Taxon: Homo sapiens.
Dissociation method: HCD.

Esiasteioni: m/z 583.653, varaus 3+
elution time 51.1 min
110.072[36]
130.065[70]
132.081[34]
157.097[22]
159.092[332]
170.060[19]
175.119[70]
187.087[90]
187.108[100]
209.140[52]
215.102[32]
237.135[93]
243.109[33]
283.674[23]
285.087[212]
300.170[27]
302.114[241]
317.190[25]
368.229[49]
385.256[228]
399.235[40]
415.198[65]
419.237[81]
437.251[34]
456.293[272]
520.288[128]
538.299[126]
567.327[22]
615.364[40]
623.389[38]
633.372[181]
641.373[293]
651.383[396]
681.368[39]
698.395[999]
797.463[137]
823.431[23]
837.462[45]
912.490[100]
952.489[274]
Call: HVSLTLWDVGGQAPLR 99%
Mods: none
Molecular formula: C79H125N23O22
Theoretical neutral mass: 1747.9370 Da
Explained intensity: 90%
Bonds covered: 11 of 15
Protein: ADP-ribosylation factor-like protein 11 (ARL11, Q969Q4)
Organism: Homo sapiens
Stretches of unproven order: H1-V2, S3-L4, G11-Q12, P14-L15
Fragment matches:
| m/z | ion |
|---|---|
| 110.072 | imm. H |
| 157.097 | internal-VG |
| 159.092 | imm. W |
| 175.119 | y1+ |
| 187.108 | internal-VS |
| 209.140 | a2+ |
| 215.102 | internal-DV |
| 237.135 | b2+ |
| 243.109 | internal-GGQ |
| 300.170 | internal-LW |
| 302.114 | internal-WD |
| 317.190 | b6-H2O++ |
| 368.229 | y3-NH3+ |
| 385.256 | y3+ |
| 399.235 | y8++ |
| 415.198 | internal-LWD |
| 419.237 | b7++ |
| 437.251 | b4+ |
| 456.293 | y4+ |
| 520.288 | b5-H2O+ |
| 538.299 | b5+ |
| 567.327 | y5-NH3+ |
| 623.389 | a6+ |
| 633.372 | b6-H2O+ |
| 641.373 | y6+ |
| 651.383 | b6+ |
| 681.368 | y7-NH3+ |
| 698.395 | y7+ |
| 797.463 | y8+ |
| 837.462 | b7+ |
| 912.490 | y9+ |
| 952.489 | b8+ |